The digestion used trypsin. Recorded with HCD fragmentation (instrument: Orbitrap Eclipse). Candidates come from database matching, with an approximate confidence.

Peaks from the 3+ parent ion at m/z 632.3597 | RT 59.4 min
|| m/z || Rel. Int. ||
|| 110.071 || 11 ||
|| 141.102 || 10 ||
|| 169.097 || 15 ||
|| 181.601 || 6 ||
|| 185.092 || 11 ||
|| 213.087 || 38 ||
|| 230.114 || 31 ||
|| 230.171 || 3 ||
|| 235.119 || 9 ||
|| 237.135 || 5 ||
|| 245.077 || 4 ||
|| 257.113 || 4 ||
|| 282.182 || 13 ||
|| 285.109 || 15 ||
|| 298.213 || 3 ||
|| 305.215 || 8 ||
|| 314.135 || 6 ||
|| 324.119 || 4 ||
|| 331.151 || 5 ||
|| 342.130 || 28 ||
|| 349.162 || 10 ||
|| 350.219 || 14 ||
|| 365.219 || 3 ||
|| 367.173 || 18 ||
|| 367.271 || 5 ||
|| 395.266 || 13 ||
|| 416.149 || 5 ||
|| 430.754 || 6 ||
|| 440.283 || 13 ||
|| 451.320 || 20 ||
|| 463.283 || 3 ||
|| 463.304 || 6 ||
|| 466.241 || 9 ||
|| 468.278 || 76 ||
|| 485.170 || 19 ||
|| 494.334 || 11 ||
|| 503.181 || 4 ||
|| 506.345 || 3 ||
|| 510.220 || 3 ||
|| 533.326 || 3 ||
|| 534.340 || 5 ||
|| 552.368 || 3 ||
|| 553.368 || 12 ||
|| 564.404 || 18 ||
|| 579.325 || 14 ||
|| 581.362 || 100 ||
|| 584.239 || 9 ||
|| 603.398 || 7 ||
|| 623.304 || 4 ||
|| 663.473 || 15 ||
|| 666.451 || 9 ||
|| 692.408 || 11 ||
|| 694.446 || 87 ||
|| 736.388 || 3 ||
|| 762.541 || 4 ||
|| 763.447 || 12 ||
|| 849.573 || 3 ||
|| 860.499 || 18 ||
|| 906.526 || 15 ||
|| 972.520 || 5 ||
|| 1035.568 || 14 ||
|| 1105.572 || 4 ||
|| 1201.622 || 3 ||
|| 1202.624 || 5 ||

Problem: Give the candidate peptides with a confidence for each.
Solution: (tmtpro)-YILPDEPAIIVHPN
ID confidence: 99%

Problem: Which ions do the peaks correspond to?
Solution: b2+ 581.362, b3+ 694.446, b1+ 468.278, y2-NH3+ 213.087, y2+ 230.114, int(PDE) 342.130, y8+ 860.499, y3+ 367.173, b5+ 906.526, int(PA) 169.097, b6+ 1035.568, y5+ 579.325, int(IVH) 350.219, int(PAII) 395.266, int(PAI) 282.182, a1+ 440.283, y7+ 763.447, a2+ 553.368, y6+ 692.408, imm(H) 110.071, int(PAIIV) 494.334, int(PA-CO) 141.102, y3-H2O+ 349.162, a3+ 666.451, int(HP) 235.119, y4+ 466.241, tag ion 305.215, y8++ 430.754, int(IIVH) 463.304, int(VH) 237.135, y9-NH3+ 972.520, int(PDE-H2O) 324.119, int(PDEPAI) 623.304, int(DE) 245.077, int(PDEPA) 510.220, int(AII) 298.213, y11+ 1201.622